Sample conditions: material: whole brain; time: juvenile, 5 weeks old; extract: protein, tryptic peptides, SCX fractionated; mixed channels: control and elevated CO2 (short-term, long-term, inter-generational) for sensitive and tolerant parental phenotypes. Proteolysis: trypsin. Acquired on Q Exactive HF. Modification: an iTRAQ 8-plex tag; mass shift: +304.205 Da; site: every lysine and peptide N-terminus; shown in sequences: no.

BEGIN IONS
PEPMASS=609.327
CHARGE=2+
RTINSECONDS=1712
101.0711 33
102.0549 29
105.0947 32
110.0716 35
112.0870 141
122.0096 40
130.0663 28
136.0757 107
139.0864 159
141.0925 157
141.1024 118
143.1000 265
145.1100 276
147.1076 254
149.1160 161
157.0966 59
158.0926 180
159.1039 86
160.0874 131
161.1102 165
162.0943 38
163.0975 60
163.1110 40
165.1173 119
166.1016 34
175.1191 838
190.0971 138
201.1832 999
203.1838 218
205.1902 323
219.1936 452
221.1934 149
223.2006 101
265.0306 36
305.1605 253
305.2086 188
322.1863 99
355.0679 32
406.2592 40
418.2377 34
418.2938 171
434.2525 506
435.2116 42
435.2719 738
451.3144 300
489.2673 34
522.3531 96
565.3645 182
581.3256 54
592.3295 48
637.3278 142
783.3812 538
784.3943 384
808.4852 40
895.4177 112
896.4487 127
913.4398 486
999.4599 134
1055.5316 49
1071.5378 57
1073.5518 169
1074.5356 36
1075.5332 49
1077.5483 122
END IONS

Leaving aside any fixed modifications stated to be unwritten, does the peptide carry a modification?
Nope.

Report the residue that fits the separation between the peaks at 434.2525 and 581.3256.
The peaks are 147.0731 apart, matching phenylalanine (F) with residue mass 147.0684.

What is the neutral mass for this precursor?
Taking the proton mass 1.00728 off the m/z and then multiplying by 2 gives 1216.639 Da.

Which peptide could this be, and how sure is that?
1. EFSDIFR, probability 0.98

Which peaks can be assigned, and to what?
mz,ion
175.1191,y1+
322.1863,y2+
435.2719,y3+
637.3278,y5+
784.3943,y6+
434.2525,b1+
581.3256,b2+
783.3812,b4+
158.0926,y1-NH3+
305.1605,y2-NH3+
418.2377,y3-NH3+
406.2592,a1+
102.0549,imm. E
112.0870,imm. R-NH3

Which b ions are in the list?
b1, b2 and b4.

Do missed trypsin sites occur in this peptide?
The peptide contains none.